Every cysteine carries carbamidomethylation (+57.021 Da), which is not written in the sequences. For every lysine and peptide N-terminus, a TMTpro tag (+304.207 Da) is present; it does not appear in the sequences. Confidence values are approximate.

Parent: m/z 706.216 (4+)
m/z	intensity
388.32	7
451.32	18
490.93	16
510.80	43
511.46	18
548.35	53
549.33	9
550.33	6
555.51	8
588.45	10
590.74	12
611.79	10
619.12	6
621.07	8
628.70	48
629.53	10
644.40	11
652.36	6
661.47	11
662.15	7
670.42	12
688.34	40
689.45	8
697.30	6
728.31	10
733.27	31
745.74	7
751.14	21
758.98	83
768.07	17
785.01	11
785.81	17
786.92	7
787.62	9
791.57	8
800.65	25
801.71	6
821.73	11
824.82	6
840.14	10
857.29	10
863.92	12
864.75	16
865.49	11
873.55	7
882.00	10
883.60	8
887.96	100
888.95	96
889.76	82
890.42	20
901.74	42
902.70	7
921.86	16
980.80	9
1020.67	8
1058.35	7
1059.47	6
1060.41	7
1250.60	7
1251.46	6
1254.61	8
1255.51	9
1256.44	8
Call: GLLKPGLNVVLEKPK
Estimated confidence: secure
Mods: only the fixed ones | Explained intensity: 37% | Bonds covered: 10 of 14 | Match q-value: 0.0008 | Source protein: EBNA1 binding protein 2 (Ebna1bp2, M0RDZ0) | Taxon: Rattus norvegicus | Precursor neutral mass: 2820.835 Da
Annotated peaks:
451.32  y1+ +K
548.35  y2+ +P
980.80  y3+ +K
490.93  y3++
555.51  y4++ +E
661.47  y6++ +VL
768.07  y8++ +NV
824.82  y9++ +L
901.74  y11++ +PG
745.74  y12+++ +K
588.45  b3+ +GLL
1020.67  b4+ +K
510.80  b4++
644.40  b7++ +PGL
751.14  b9++ +NV
800.65  b10++ +V
857.29  b11++ +L
921.86  b12++ +E
758.98  b13+++ or y8-H2O++
791.57  b10-H2O++ or b14+++
549.33  y2+ iso1

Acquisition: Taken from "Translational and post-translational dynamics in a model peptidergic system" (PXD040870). The biological source of the sample is Rattus norvegicus. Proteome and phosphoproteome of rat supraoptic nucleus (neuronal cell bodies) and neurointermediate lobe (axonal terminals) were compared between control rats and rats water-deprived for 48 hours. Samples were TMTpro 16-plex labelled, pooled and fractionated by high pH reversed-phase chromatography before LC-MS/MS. Conditions of this sample: strain: Sprague Dawley; material: supraoptic nucleus (neuronal cell bodies); group: treatments mixed within TMT plex: control and 48 h water deprivation; fraction: 13. Digested with trypsin. Peptides were fragmented with CID and the spectra were recorded on Orbitrap Fusion Lumos. Expect fragment mass errors of up to 0.5 m/z.